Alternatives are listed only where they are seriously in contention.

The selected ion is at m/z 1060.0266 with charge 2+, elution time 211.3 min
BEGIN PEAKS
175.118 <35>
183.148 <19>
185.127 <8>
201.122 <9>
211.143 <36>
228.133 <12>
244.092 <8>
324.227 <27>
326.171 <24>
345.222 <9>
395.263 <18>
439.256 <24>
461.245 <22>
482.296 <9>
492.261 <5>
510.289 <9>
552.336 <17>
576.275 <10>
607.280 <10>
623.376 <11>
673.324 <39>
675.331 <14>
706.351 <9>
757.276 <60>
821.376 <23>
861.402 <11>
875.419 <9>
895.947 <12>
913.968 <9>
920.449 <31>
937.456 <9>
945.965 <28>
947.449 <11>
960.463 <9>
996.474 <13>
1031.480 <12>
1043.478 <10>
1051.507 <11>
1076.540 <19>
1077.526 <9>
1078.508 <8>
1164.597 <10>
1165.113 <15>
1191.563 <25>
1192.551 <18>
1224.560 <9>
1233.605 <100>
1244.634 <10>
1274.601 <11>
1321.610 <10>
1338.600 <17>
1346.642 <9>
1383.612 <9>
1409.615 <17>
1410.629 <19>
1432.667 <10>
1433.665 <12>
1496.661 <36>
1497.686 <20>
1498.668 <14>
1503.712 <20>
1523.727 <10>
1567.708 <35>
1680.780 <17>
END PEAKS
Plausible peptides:
1) DIPIIASAM[Oxidation]DGVVDVDM[Oxidation]AVR	near certain, 99%
PTMs: oxidation on M9 and oxidation on M17
Formula: C89H151N23O32S2
Calculated mass: 2118.0337 Da
Error: +2.3 ppm
Share of listed intensity explained: 49%
Fragment ions: y1 at 175.118; y3 at 345.222; y4 at 492.261; y5 at 607.280; y6 at 706.351; y7 at 821.376; y8 at 920.449; y10 at 1076.540; y11 at 1191.563; y12 at 1338.600; y13 at 1409.615; y14 at 1496.661; y15 at 1567.708; y16 at 1680.780; y18(2+) at 945.965; b3 at 326.171; b4 at 439.256; b5 at 552.336; b6 at 623.376; y12-CH4SO at 1274.601; y14-CH4SO at 1432.667; y15-CH4SO at 1503.712; y18-CH4SO(2+) at 913.968; y18-NH3(2+) at 937.456; a2 at 201.122; prec-NH3(2+) at 1051.507; int(IPI) at 324.227; int(PIIA) at 395.263; int(PIIAS) at 482.296; y13+i at 1410.629; y14-CH4SO+i at 1433.665

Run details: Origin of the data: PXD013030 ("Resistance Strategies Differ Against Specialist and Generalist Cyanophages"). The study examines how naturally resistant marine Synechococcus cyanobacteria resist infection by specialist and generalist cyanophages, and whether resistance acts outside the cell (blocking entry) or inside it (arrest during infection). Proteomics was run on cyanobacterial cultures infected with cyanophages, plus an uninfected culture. Recorded for this sample: organism: Synechococcus; treatment: cyanophage infection. The enzyme used for digestion was trypsin. The instrument in this experiment was Q Exactive; ions were fragmented by HCD.